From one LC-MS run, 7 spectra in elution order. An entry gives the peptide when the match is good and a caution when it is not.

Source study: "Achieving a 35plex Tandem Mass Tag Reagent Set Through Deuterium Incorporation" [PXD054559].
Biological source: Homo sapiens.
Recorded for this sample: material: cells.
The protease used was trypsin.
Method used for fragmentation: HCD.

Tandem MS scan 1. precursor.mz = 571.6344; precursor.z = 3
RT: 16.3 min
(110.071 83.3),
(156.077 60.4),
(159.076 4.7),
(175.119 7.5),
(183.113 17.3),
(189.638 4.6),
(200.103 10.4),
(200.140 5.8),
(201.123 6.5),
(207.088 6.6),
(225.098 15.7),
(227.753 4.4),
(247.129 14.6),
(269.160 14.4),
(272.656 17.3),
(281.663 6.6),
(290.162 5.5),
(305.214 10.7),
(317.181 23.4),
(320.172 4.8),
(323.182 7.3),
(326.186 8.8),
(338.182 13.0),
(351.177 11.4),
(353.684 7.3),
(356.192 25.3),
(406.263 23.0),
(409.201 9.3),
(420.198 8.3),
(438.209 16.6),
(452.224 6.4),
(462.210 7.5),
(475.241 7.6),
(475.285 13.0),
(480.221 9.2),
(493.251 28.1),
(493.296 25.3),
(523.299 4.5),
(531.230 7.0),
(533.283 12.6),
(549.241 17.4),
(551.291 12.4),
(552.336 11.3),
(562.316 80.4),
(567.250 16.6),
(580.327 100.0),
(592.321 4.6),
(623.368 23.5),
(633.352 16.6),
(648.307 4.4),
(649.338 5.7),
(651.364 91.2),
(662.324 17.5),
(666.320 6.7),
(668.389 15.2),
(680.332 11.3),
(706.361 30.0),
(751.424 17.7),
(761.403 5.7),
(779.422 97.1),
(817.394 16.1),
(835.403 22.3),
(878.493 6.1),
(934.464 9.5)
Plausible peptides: {"[TMTpro]-TSSAQVEGGVHSLH": 0.99}
Mods: a TMTpro tag on the N-terminus
Calculated monoisotopic mass: 1711.8814 Da
Measured neutral mass: 1711.881 Da
Ion assignments: 156.077 is y1 +H; 269.160 is y2 +L; 356.192 is y3 +S; 493.251 is y4 +H; 247.129 is y4^2; 592.321 is y5 +V; 649.338 is y6 +G; 706.361 is y7 +G; 353.684 is y7^2; 835.403 is y8 +E; 934.464 is y9 +V; 406.263 is b1 +[TMTpro]-T; 493.296 is b2 +S; 580.327 is b3 +S; 651.364 is b4 +A; 779.422 is b5 +Q; 878.493 is b6 +V; 338.182 is y3-H2O; 475.241 is y4-H2O; 817.394 is y8-H2O; 409.201 is y8-H2O^2; 475.285 is b2-H2O; 562.316 is b3-H2O; 633.352 is b4-H2O; 761.403 is b5-H2O; 552.336 is a3; 623.368 is a4; 751.424 is a5; 159.076 is int SA; 183.113 is int SL-H2O; 200.103 is int AQ; 201.123 is int SL; 207.088 is int HS-H2O; 225.098 is int HS; 351.177 is int GGVH; 110.071 is immonium H; 305.214 is whole tag

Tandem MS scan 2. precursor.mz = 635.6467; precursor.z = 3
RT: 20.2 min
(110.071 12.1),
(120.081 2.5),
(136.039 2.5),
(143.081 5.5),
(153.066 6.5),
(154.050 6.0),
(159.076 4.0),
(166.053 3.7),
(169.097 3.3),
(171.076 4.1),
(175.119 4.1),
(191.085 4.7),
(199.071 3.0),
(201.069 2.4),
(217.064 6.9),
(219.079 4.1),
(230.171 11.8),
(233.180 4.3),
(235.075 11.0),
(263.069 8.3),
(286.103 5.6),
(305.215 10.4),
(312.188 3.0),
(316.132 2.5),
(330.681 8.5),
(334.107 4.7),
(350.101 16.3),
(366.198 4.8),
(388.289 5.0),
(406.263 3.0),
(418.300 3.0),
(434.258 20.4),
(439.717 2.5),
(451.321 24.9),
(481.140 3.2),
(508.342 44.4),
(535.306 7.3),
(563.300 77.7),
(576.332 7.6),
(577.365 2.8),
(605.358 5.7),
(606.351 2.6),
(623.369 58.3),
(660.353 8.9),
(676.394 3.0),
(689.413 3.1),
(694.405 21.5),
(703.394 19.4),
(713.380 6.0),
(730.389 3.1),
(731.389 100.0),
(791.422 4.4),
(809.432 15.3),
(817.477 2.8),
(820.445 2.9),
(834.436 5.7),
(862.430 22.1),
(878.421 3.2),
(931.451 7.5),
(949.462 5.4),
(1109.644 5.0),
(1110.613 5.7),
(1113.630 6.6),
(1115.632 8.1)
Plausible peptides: {"[TMTpro]-EEPAMSM[Oxidation]DAN[Deamidated]GK[TMTpro]": 0.98}
Mods: a TMTpro tag on the N-terminus, oxidation on M7, deamidation on N10 and a TMTpro tag on K12
Calculated monoisotopic mass: 1903.9153 Da
Measured neutral mass: 1903.918 Da
Ion assignments: 451.321 is y1 +K[TMTpro]; 508.342 is y2 +G; 623.369 is y3 +N[Deamidated]; 312.188 is y3^2; 694.405 is y4 +A; 809.432 is y5 +D; 434.258 is b1 +[TMTpro]-E; 563.300 is b2 +E; 660.353 is b3 +P; 731.389 is b4 +A; 862.430 is b5 +M; 949.462 is b6 +S; 605.358 is y3-H2O; 676.394 is y4-H2O; 791.422 is y5-H2O; 713.380 is b4-H2O; 931.451 is b6-H2O; 406.263 is a1; 535.306 is a2; 703.394 is a4; 834.436 is a5; 169.097 is int PA; 191.085 is int MS-CO; 201.069 is int MS-H2O; 217.064 is int SM[Oxidation]-H2O; 219.079 is int MS; 235.075 is int SM[Oxidation]; 263.069 is int M[Oxidation]D; 334.107 is int M[Oxidation]DA; 350.101 is int SM[Oxidation]D; 481.140 is int MSM[Oxidation]D; 305.215 is whole tag

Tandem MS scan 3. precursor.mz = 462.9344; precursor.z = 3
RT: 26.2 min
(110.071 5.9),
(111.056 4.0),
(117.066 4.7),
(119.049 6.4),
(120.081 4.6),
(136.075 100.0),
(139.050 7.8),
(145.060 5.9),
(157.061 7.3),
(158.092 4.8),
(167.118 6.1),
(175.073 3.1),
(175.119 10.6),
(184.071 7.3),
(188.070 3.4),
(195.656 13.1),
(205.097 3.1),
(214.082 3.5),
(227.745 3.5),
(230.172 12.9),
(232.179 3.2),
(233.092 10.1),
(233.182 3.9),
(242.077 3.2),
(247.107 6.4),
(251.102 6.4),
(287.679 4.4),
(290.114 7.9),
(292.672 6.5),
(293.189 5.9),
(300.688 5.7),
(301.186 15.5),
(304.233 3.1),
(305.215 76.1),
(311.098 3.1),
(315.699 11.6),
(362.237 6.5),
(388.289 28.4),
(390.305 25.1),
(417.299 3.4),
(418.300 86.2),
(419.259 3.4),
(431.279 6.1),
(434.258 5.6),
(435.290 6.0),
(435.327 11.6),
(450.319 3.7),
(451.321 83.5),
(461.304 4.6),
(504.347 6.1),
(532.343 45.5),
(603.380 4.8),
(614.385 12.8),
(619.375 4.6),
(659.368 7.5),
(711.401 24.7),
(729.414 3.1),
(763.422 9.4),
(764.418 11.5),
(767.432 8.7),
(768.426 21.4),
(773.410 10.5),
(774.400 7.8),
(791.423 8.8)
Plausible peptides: {"[TMTpro]-LNSGD[Dehydrated]YK[TMTpro]": 0.85, "something unlisted": 0.15}
Mods: a TMTpro tag on the N-terminus, dehydration on D5 and a TMTpro tag on K7
Calculated monoisotopic mass: 1385.7800 Da
Measured neutral mass: 1385.781 Da
Ion assignments: 451.321 is y1 +K[TMTpro]; 614.385 is y2 +Y; 711.401 is y3 +D[Dehydrated]; 768.426 is y4 +G; 418.300 is b1 +[TMTpro]-L; 532.343 is b2 +N; 619.375 is b3 +S; 773.410 is b5 +GD[Dehydrated]; 659.368 is b4-NH3; 390.305 is a1; 504.347 is a2; 117.066 is int SG-CO; 145.060 is int SG; 242.077 is int SGD[Dehydrated]; 136.075 is immonium Y; 305.215 is whole tag

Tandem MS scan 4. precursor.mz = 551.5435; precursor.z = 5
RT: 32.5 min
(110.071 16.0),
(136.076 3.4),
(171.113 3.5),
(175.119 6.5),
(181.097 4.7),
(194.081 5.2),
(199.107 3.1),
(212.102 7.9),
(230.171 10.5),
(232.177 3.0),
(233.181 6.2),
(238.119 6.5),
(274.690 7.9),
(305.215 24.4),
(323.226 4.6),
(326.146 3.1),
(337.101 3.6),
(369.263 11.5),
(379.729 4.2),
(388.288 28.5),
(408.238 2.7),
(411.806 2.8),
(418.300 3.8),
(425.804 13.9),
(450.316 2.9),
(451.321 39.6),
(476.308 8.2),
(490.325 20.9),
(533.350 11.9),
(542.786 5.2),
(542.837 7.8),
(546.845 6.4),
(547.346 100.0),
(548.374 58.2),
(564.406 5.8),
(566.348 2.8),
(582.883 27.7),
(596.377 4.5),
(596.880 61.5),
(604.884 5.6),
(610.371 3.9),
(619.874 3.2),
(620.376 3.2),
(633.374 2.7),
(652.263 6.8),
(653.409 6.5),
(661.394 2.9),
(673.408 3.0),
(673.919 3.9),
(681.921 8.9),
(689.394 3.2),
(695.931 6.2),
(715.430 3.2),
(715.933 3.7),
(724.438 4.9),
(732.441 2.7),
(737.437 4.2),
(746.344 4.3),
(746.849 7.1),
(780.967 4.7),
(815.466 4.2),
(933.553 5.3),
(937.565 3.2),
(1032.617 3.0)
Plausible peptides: {"[TMTpro]-K[TMTpro]IENVPTGPNNK[TMTpro]PK[TMTpro] with an M+1 precursor": 0.99}
Mods: a TMTpro tag on the N-terminus, a TMTpro tag on K1, a TMTpro tag on K12 and a TMTpro tag on K14
Calculated monoisotopic mass: 2751.6753 Da
Measured neutral mass: 2752.681 Da (M+1 peak)
Ion assignments: 451.321 is y1 +K[TMTpro]; 548.374 is y2 +P; 274.690 is y2^2; 604.884 is y5^2 +NNK[TMTpro]; 653.409 is y6^2 +P; 681.921 is y7^2 +G; 732.441 is y8^2 +T; 780.967 is y9^2 +P; 369.263 is b1^2 +[TMTpro]-K[TMTpro]; 425.804 is b2^2 +I; 490.325 is b3^2 +E; 547.346 is b4^2 +N; 596.880 is b5^2 +V; 695.931 is b7^2 +PT; 724.438 is b8^2 +G; 596.377 is y5-NH3^2; 673.408 is y7-NH3^2; 715.430 is b8-H2O^2; 715.933 is b8-NH3^2; 171.113 is int PT-CO; 181.097 is int PT-H2O; 199.107 is int PT; 212.102 is int PN; 326.146 is int PNN; 661.394 is int NNK[TMTpro]; 305.215 is whole tag

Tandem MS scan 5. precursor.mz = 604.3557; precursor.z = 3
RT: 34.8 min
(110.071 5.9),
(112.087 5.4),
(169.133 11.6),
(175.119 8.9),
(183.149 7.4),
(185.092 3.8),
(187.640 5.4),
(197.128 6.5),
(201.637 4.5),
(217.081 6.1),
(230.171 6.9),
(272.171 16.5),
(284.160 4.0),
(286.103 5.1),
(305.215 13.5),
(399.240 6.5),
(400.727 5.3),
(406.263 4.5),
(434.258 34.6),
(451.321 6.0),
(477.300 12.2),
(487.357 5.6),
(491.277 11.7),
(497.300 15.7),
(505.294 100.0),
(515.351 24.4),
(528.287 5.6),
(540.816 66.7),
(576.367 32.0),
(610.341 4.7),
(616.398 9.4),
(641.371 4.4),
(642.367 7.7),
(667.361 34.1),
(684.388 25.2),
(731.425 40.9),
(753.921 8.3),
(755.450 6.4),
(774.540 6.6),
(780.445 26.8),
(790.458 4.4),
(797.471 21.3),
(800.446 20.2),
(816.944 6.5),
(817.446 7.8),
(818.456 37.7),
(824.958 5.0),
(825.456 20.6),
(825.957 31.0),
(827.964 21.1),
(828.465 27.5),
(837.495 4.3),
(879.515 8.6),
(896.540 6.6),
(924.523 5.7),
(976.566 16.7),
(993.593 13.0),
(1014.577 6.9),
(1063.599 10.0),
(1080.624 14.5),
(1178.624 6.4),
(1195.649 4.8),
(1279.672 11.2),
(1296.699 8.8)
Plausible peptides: {"[TMTpro]-PITDSPVLGAQRPR": 0.99}
Mods: a TMTpro tag on the N-terminus
Calculated monoisotopic mass: 1810.0386 Da
Measured neutral mass: 1810.045 Da
Ion assignments: 175.119 is y1 +R; 272.171 is y2 +P; 684.388 is y6; 797.471 is y7 +L; 399.240 is y7^2; 896.540 is y8 +V; 993.593 is y9 +P; 497.300 is y9^2; 1080.624 is y10 +S; 540.816 is y10^2; 1195.649 is y11 +D; 1296.699 is y12 +T; 515.351 is b2 +[TMTpro]-PI; 616.398 is b3 +T; 731.425 is b4 +D; 818.456 is b5 +S; 1014.577 is b7 +PV; 610.341 is y5-NH3; 667.361 is y6-NH3; 780.445 is y7-NH3; 879.515 is y8-NH3; 976.566 is y9-NH3; 1063.599 is y10-NH3; 1178.624 is y11-NH3; 1279.672 is y12-NH3; 800.446 is b5-H2O; 487.357 is a2; 790.458 is a5; 169.133 is int PV-CO; 185.092 is int SP; 197.128 is int PV; 217.081 is int TD; 284.160 is int SPV; 112.087 is immonium R-NH3; 305.215 is whole tag

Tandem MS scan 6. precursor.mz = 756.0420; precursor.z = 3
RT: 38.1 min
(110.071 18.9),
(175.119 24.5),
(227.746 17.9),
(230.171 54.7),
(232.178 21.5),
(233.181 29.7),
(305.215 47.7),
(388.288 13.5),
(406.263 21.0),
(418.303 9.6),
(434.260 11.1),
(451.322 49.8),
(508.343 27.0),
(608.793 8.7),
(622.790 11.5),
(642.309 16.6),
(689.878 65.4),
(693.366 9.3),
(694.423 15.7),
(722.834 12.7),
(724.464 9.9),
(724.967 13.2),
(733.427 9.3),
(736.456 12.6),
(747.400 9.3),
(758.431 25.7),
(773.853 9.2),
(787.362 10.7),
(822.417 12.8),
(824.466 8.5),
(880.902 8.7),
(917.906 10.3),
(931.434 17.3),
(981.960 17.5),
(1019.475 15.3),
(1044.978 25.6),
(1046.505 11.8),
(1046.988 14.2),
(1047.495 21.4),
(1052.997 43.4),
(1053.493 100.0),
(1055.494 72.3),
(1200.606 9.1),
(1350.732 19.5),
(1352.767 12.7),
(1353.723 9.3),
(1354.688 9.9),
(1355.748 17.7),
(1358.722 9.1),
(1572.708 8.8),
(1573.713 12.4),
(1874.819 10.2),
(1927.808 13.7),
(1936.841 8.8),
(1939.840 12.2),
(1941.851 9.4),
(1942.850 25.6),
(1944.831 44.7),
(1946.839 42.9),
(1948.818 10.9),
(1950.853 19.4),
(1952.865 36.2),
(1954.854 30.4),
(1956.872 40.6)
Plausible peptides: {"[TMTpro]-TTGEENGVEAEEWGK[TMTpro] + a sodium ion in place of a proton (+21.982 Da) (site open)": 0.40, "something unlisted": 0.60}
Measured neutral mass: 2265.104 Da
Ion assignments: 451.322 is y1 +K[TMTpro]; 508.343 is y2 +G; 694.423 is y3 +W; 406.263 is b1 +[TMTpro]-T; 822.417 is b5; 1572.708 is b12; 305.215 is whole tag; 1573.713 is b12+i

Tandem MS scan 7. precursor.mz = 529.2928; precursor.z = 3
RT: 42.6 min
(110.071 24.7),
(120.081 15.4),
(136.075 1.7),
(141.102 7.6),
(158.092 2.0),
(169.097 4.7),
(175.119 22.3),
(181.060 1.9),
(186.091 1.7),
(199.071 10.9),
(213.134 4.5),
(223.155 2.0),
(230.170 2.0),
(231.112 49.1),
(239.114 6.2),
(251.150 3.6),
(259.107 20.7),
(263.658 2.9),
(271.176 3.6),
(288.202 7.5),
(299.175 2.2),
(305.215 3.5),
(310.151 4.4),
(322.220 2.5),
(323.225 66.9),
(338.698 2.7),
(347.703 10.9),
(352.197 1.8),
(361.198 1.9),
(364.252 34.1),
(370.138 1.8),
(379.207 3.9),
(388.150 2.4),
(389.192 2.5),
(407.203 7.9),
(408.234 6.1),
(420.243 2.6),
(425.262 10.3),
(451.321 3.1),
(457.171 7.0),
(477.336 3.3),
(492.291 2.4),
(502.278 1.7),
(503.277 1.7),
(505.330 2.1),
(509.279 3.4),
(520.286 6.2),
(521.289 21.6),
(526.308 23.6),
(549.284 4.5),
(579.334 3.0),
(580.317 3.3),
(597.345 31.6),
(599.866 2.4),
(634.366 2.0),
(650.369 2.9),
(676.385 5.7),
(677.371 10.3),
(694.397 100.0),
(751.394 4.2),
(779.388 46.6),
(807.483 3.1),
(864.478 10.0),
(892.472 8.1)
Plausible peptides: {"[TMTpro]-Q[Ammonia-loss]FESLPATHIR": 0.70, "something unlisted": 0.30}
Measured neutral mass: 1584.857 Da
Ion assignments: 175.119 is y1 +R; 288.202 is y2 +I; 425.262 is y3 +H; 213.134 is y3^2; 526.308 is y4 +T; 263.658 is y4^2; 597.345 is y5 +A; 299.175 is y5^2; 694.397 is y6 +P; 347.703 is y6^2; 807.483 is y7 +L; 779.388 is b4; 892.472 is b5 +L; 158.092 is y1-NH3; 271.176 is y2-NH3; 408.234 is y3-NH3; 509.279 is y4-NH3; 579.334 is y5-H2O; 580.317 is y5-NH3; 676.385 is y6-H2O; 677.371 is y6-NH3; 338.698 is y6-H2O^2; 503.277 is y9-H2O^2; 751.394 is a4; 864.478 is a5; 141.102 is int PA-CO; 169.097 is int PA; 223.155 is int HI-CO; 239.114 is int TH; 251.150 is int HI; 310.151 is int ATH; 352.197 is int THI; 407.203 is int PATH; 520.286 is int PATHI; 110.071 is immonium H; 120.081 is immonium F; 305.215 is whole tag